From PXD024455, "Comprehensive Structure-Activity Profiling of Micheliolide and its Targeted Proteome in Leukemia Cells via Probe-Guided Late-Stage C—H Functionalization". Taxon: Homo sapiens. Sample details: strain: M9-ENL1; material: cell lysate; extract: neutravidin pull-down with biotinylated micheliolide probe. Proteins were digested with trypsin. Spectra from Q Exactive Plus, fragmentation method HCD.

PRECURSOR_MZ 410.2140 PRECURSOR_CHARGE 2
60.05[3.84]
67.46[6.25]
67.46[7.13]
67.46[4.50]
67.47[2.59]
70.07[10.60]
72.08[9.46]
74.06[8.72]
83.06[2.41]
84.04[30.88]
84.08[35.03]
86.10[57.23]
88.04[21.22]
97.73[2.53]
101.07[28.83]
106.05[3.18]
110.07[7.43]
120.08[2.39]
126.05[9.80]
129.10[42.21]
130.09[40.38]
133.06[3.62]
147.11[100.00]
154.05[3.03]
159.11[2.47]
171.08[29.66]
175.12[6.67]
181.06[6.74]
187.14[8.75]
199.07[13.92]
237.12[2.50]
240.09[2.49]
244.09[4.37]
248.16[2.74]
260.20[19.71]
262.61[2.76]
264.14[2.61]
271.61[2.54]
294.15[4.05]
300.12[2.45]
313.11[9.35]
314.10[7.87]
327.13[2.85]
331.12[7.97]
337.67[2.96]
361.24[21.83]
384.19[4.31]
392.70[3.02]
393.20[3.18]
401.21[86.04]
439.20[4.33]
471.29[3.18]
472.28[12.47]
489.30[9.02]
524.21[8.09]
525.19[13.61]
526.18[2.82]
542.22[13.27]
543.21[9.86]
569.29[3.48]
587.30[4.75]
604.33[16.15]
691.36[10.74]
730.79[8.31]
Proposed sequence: QSDQTIK [99%]
Mods: none
Precursor error: +0.1 ppm
Share of listed intensity explained: 76%
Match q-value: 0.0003
Protein match: Rho GTPase-activating protein 45 (ARHGAP45, Q92619)
Protein positions: 497-503
Measured neutral mass: 818.413 Da
Residues the ladder does not order: none
Marked peaks: 60.05 (immonium S), 74.06 (immonium T), 84.04 (immonium Q-NH3), 84.08 (immonium K-NH3), 86.10 (immonium L/I), 88.04 (immonium D), 101.07 (a1), 129.10 (y1-H2O), 130.09 (y1-NH3), 147.11 (y1), 199.07 (b2-NH3), 244.09 (int DQ), 260.20 (y2), 294.15 (y5-NH3²⁺), 313.11 (b3-H2O), 314.10 (b3-NH3), 331.12 (b3), 337.67 (y6-NH3²⁺), 361.24 (y3), 401.21 (precursor-H2O²⁺), 471.29 (y4-H2O), 472.28 (y4-NH3), 489.30 (y4), 542.22 (b5-H2O), 543.21 (b5-NH3), 587.30 (y5-NH3), 604.33 (y5), 691.36 (y6)